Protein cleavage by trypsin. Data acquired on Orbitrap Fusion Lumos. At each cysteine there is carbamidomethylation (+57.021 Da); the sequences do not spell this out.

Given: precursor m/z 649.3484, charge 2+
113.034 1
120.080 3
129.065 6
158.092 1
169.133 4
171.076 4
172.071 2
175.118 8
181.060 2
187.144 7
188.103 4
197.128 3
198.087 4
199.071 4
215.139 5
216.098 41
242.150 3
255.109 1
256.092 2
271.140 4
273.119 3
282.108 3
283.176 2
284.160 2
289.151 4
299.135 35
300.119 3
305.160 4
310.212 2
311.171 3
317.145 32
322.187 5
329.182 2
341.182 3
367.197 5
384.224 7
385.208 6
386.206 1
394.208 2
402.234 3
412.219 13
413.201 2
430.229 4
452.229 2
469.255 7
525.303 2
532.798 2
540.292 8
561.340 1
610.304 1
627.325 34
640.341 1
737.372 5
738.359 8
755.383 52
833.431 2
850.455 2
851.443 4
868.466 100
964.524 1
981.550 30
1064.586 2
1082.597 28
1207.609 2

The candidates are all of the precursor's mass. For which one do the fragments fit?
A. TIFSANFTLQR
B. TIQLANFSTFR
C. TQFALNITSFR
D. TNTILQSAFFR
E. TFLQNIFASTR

Option D: TNTILQSAFFR. The b and y ion matches total 2 for A, 3 for B, 2 for C, 12 for D and 1 for E.

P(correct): 0.99
Fragment ions:
* 120.080 = imm F
* 158.092 = y1-NH3
* 175.118 = y1
* 187.144 = internal TI-CO
* 188.103 = a2
* 197.128 = internal TI-H2O
* 198.087 = b2-H2O
* 199.071 = b2-NH3
* 215.139 = internal TI
* 216.098 = b2
* 242.150 = internal LQ
* 289.151 = a3
* 299.135 = b3-H2O
* 300.119 = b3-NH3
* 305.160 = y2-NH3
* 311.171 = internal NTI-H2O
* 317.145 = b3
* 322.187 = y2
* 329.182 = internal NTI
* 402.234 = a4
* 412.219 = b4-H2O
* 413.201 = b4-NH3
* 430.229 = b4
* 452.229 = y3-NH3
* 469.255 = y3
* 525.303 = b5-H2O
* 532.798 = y9-H2O^2
* 540.292 = y4
* 610.304 = y5-NH3
* 627.325 = y5
* 640.341 = p-H2O^2
* 737.372 = y6-H2O
* 738.359 = y6-NH3
* 755.383 = y6
* 850.455 = y7-H2O
* 851.443 = y7-NH3
* 868.466 = y7
* 964.524 = y8-NH3
* 981.550 = y8
* 1064.586 = y9-H2O
* 1082.597 = y9